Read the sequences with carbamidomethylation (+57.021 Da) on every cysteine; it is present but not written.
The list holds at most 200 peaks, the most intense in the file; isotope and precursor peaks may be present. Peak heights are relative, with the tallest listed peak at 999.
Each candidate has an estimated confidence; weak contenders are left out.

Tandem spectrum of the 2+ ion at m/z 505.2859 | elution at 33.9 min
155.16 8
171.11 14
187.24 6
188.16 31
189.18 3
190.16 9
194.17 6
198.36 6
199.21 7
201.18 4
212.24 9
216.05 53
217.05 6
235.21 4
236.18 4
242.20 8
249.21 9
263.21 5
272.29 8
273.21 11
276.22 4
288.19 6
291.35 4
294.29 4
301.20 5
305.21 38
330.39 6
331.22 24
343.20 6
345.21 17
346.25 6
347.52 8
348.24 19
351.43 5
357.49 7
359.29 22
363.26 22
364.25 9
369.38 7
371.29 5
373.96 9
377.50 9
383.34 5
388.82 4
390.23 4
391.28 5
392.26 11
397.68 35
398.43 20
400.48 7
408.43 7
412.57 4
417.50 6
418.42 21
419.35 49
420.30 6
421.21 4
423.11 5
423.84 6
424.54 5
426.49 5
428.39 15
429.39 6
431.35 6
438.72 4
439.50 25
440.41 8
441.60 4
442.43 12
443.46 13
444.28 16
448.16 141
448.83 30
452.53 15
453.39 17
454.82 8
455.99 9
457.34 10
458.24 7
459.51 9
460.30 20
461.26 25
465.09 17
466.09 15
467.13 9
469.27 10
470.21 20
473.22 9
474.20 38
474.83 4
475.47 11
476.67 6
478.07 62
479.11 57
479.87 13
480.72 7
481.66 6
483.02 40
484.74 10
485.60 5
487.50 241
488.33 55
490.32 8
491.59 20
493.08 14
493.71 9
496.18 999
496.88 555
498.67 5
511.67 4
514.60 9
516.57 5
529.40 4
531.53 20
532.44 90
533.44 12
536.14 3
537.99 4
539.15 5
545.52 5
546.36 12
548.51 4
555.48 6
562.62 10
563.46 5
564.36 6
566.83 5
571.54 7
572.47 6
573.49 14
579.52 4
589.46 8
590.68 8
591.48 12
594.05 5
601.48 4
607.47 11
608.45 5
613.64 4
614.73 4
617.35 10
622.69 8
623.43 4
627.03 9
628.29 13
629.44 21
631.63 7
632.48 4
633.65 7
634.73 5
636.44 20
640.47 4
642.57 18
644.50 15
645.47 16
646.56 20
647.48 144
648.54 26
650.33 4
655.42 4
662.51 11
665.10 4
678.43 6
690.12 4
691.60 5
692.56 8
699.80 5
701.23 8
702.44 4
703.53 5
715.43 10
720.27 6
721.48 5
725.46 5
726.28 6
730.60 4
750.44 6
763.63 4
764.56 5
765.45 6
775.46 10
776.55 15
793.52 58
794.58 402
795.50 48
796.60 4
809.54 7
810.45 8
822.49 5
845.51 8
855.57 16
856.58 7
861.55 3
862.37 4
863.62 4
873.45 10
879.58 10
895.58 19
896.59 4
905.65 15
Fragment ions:
y4	419.35
y5 +I	532.44
y6 +D	647.48
y7 +F	794.58
y8^2+ +T	448.16
b2 +NT	216.05
b3 +F	363.26
y3-17	331.22
y6-18	629.44
b4-17	461.26
a2	188.16
precursor-18^2+	496.18
y4 iso1	420.30
y5 iso1	533.44
y6 iso1	648.54
y7 iso1	795.50
Best match: NTFDIAGK(+8.01)K(+8.01)
Certainty: near certain
Mods: a heavy SILAC label on K8 and a heavy SILAC label on K9
Calculated mass: 1008.5575 Da
Explained intensity: 44%
Backbone bonds with an ion: 5 of 8
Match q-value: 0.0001
From protein: Small ribosomal subunit protein uS4 (rpsD, A6QHQ3)

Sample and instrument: The sample derives from Staphylococcus aureus subsp. aureus str. Newman. Proteins were cut into peptides with trypsin. Fragmented by CID. MS2 resolution: low (0.5 m/z tolerance).